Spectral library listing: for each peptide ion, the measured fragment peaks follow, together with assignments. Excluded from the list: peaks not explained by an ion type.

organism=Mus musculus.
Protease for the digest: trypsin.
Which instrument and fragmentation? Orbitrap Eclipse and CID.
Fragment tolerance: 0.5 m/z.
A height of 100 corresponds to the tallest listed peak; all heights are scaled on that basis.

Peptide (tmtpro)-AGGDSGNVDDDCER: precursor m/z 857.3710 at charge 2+
490.4	25	b3+
522.3	95	y4+
555.1	28	y10++
637.2	34	y5+
749.4	26	b6+
833.4	27	y7-H2O+
962.5	43	b8+
1109.6	82	y10+
1192.6	100	b10+
1263.4	38	y12-H2O+
1307.7	29	b11+
Posterior probability: 99%

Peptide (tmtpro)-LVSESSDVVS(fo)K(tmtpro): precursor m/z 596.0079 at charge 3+
333.3	3	y3++
410.8	4	b5++
451.4	13	y1+
502.6	9	b7-H2O++
511.9	15	b7++
517.2	7	b2+
552.3	6	b8-H2O++
561.4	100	b8++
566.4	55	y2+
611.2	39	b9++
665.6	47	y3+
668.4	14	b10++
733.4	3	b4+
1022.5	7	b7+
1023.5	3	b7+ isotope
1121.5	3	b8+
Posterior probability: 90%

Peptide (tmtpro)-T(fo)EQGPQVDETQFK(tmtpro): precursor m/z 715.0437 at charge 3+
363.9	5	y3++
451.4	63	y1+
580.3	5	y2-H2O+
594.4	6	b8++
598.4	67	y2+
599.6	8	y2+ isotope
658.6	33	b9++
691.2	9	b3+
700.6	17	b10-H2O++
726.4	8	y3+
764.3	9	b11-H2O++
773.5	25	b11++
847.0	100	b12++
973.4	9	b6+
1071.6	7	y6+
1072.6	28	b7+
1073.6	11	b7+ isotope
1187.7	8	b8+
Posterior probability: 85%